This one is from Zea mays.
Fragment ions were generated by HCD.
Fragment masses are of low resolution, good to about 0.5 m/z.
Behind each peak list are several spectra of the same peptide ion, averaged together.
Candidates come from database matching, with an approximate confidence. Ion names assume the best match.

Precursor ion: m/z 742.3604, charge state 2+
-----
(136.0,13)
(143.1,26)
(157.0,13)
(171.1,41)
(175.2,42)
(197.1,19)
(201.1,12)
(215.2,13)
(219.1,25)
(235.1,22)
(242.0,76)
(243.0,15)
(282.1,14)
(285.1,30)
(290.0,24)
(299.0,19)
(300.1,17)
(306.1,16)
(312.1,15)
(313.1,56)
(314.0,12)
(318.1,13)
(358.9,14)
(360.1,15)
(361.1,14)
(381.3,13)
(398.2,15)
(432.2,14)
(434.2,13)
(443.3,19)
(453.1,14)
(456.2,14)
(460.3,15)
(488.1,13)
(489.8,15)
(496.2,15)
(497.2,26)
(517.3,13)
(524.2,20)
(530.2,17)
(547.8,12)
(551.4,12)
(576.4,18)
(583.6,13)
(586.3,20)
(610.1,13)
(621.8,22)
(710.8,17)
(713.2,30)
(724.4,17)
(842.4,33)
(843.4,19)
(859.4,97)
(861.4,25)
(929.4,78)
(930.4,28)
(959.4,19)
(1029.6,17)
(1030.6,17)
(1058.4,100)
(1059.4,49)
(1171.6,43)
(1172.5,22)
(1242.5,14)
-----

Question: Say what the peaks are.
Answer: 175.2: y1 +R | 312.1: y2 +H | 497.2: y4 +NA | 713.2: y6 +SE | 842.4: y7 +E | 929.4: y8 +S | 1058.4: y9 +E | 1171.6: y10 +I | 586.3: y10²⁺ | 1242.5: y11 +A | 621.8: y11²⁺ | 171.1: b2 +GL | 242.0: b3 +A | 313.1: b4 +A | 157.0: y1-H2O | 143.1: a2 | 285.1: a4 | 398.2: a5 | 959.4: a10 | 843.4: y7 M+1 | 930.4: y8 M+1 | 1059.4: y9 M+1

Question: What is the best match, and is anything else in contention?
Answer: GLAAIESESENAHR, confident, 99%

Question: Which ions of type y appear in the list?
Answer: y1, y2, y4, y6, y7, y8, y9, y10 and y11.

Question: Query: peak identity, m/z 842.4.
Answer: The peak at m/z 842.4 belongs to y7, i.e. the last 7 residues (ESENAHR), charge 1+.